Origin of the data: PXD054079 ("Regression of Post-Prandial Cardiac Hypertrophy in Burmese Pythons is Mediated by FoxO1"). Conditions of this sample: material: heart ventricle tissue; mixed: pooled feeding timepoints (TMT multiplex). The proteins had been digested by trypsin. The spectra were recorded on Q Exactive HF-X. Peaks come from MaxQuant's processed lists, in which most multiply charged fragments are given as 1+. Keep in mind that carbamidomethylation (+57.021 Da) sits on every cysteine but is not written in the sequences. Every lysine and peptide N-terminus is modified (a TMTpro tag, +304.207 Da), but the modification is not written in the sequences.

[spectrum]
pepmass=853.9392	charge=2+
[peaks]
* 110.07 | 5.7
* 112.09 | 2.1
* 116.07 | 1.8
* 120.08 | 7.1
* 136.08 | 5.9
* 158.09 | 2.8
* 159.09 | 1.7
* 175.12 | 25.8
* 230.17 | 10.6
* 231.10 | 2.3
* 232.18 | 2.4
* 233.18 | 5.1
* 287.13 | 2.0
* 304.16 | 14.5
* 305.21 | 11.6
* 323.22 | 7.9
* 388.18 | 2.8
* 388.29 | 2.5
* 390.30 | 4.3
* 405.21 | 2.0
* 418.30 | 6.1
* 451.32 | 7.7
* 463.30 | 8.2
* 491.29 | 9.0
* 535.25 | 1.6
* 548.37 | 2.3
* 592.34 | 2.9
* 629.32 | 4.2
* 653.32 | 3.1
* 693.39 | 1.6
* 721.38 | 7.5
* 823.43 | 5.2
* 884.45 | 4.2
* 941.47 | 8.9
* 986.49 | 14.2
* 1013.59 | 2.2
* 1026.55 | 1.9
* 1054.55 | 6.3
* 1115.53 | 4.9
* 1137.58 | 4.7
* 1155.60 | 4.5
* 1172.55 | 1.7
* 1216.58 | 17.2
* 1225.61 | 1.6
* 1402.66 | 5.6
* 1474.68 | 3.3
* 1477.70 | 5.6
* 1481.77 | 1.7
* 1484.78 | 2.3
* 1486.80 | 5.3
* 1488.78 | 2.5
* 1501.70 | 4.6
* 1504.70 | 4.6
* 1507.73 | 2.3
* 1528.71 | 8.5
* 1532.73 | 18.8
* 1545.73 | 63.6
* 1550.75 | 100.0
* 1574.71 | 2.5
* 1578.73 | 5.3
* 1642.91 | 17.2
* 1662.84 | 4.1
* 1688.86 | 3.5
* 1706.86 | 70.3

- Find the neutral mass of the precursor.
  1705.864 Da [(m/z − 1.00728) × 2].

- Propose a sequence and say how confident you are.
  WTEYGLTFTER, 99%

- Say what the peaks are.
  - y1, 175.12
- y2, 304.16
- y3, 405.21
- y5, 653.32
- y7, 823.43
- y8, 986.49
- y9, 1115.53
- y10, 1216.58
- b1, 491.29
- b2, 592.34
- b3, 721.38
- b4, 884.45
- b5, 941.47
- b6, 1054.55
- b7, 1155.60
- y1-17, 158.09
- y2-17, 287.13
- y3-17, 388.18
- y4-17, 535.25
- b7-18, 1137.58
- a1, 463.30
- a3, 693.39
- precursor, 1706.86
- Imm-R-17, 112.09
- Imm-F, 120.08
- Imm-Y, 136.08
- Imm-W, 159.09
- cleaved tag, 305.21